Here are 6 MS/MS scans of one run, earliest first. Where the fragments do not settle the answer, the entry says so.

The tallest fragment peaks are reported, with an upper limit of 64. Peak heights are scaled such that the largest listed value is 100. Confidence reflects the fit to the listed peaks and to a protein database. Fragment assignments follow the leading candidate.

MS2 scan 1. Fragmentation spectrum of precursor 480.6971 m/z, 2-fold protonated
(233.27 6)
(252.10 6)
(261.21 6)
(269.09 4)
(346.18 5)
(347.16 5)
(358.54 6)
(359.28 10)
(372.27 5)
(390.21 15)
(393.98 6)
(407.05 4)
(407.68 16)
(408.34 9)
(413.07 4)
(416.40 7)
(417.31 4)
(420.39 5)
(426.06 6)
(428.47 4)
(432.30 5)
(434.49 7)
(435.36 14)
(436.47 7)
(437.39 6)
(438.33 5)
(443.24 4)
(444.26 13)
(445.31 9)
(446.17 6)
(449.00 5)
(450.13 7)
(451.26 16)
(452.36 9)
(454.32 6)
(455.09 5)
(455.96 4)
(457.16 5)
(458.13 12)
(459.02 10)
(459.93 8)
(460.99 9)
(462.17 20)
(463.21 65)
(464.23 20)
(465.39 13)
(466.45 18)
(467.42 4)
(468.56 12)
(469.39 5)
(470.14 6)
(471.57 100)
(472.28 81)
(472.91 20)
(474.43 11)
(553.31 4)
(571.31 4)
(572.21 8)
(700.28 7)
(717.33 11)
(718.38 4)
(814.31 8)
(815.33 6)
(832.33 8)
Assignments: b4-17 470.14 | prec-18^2 471.57 | y5 474.43 | y7 or b6 717.33 | b7 814.31
Peptide candidates:
1) NEENTEPGA 0.25

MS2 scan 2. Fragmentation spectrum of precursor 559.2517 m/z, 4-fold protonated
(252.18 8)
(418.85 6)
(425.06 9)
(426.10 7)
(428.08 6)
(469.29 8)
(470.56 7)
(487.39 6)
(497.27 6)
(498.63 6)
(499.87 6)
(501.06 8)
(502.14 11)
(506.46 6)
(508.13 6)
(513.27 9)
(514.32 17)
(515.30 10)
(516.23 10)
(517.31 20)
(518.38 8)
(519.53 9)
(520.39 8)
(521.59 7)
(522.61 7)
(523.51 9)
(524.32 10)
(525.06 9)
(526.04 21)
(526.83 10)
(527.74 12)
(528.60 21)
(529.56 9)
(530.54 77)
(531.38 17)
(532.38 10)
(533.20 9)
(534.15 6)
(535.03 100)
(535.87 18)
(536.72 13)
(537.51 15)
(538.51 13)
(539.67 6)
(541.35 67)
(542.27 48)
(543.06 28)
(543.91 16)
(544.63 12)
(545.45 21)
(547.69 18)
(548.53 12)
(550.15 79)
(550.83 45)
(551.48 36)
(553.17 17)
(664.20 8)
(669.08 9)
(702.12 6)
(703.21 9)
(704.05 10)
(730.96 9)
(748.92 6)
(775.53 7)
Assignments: no ion series assigned
Peptide candidates: no peptide assigned

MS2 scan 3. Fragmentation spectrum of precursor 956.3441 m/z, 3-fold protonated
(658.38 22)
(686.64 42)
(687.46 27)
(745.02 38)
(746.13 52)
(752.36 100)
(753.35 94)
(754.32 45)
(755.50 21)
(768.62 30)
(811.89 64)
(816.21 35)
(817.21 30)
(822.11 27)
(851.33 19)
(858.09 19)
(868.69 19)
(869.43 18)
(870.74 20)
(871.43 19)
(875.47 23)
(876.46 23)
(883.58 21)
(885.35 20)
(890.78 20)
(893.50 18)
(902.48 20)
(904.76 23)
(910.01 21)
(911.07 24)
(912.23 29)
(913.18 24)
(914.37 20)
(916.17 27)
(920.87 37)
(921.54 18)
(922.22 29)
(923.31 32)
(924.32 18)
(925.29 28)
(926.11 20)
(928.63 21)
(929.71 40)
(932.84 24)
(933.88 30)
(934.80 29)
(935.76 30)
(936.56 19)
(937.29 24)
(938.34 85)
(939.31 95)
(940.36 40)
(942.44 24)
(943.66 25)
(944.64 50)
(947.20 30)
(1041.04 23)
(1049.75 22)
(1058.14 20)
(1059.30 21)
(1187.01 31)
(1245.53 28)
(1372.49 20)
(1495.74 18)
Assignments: y5 752.36 | y12^2 768.62 | y13^2 811.89 | y14^2 868.69 | y15^2 912.23 | b22^2 1187.01 | b12 1245.53 | y11 1372.49 | b14 1495.74
Peptide candidates:
1) TGSC(+57.02)C(+57.02)GSTFSSLSYGGGC(+57.02)C(+57.02)Q(+0.98)PC(+57.02)C(+57.02)C(+57.02)R 0.70

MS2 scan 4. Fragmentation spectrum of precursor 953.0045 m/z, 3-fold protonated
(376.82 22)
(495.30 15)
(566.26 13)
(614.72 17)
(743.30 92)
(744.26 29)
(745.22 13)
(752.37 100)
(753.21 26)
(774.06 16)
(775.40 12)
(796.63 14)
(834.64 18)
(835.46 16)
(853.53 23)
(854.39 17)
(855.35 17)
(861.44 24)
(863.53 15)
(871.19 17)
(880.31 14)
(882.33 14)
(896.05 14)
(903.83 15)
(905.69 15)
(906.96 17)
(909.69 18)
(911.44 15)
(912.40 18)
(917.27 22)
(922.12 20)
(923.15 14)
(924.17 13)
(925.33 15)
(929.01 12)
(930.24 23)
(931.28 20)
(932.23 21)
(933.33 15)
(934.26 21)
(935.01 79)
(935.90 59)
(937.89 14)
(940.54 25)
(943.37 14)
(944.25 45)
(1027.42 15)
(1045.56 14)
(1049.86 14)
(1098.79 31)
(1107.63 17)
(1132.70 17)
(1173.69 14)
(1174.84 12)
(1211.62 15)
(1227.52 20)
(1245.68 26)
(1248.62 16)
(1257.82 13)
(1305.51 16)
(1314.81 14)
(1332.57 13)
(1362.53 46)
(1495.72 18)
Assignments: y5^2 376.82 | y3 495.30 | b5 566.26 | y5 752.37 | y5 13C 753.21 | b16-18^2 796.63 | y14^2 863.53 | y6 880.31 | y15^2 906.96 | b10-18 1027.42 | b10 1045.56 | b11 1132.70 | b12 1245.68 | y9 1248.62 | y10 1305.51 | b13 1332.57 | y11 1362.53 | b14 1495.72
Peptide candidates:
1) TGSC(+57.02)C(+57.02)GSTFSSLSYGGGC(+57.02)C(+47.98)QPC(+57.02)C(+57.02)C(+57.02)R 0.35

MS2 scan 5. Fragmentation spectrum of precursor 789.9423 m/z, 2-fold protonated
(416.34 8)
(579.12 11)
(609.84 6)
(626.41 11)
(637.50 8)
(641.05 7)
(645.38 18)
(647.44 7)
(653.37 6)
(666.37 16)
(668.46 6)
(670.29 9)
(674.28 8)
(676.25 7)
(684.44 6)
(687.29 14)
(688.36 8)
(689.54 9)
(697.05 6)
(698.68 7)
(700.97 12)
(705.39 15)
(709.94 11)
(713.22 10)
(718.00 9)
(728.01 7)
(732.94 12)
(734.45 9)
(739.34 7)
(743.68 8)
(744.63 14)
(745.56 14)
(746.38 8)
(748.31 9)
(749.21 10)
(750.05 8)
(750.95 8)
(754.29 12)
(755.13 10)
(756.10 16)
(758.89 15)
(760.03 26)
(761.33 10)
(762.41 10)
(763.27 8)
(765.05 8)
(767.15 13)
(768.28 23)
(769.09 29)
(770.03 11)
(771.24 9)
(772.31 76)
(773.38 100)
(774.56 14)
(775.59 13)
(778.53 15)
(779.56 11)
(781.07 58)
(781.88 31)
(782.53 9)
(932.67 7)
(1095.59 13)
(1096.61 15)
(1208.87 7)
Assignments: y4 416.34 | b6 647.44 | y6 674.28 | prec-18^2 781.07 | y8 932.67 | y9 1095.59
Peptide candidates:
1) ISGLIYEETR(+0.98)GVLK 0.35

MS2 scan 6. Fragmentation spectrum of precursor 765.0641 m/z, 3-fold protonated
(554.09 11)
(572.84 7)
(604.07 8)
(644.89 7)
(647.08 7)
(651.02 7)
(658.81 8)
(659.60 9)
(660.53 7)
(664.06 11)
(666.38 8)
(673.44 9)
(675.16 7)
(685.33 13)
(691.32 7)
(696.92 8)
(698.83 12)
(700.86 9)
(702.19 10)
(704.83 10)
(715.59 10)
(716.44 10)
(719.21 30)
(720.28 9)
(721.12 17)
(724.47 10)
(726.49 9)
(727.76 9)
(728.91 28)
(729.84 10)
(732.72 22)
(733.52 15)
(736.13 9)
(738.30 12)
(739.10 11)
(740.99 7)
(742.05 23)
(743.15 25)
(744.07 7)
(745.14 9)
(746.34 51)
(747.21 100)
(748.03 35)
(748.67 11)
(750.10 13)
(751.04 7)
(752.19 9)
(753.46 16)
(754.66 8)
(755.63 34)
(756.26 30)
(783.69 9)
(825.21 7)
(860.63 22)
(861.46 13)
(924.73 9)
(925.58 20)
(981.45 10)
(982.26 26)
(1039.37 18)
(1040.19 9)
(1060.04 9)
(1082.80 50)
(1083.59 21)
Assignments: y11-18^2 644.89 | b14-18^2 755.63 | y14^2 825.21 | y15^2 860.63 | b18^2 or y17^2 981.45 | y19^2 1082.80
Peptide candidates:
1) KSDLEANVEALVEESSFLRR at M+1 0.60
2) KSDLEAN(+0.98)VEALVEESSFLRR 0.15

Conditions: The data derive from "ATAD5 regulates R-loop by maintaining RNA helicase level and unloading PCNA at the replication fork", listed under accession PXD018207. The sample was taken from Homo sapiens. The study asks how ATAD5, a PCNA unloader, limits R-loops at transcription-replication conflicts. Strep-tagged ATAD5 was pulled down from nuclear extracts of transfected HEK293T cells and compared with mock pull-downs to identify interacting proteins such as RNA helicases. Sample details: strain: HEK293T; material: nuclear extract; extract: Strep-Tactin pull-down. Peptides were produced with trypsin as the protease. The spectra come from Orbitrap Fusion Lumos, and fragmentation was by CID. Fragment m/z values are accurate only to about 0.5.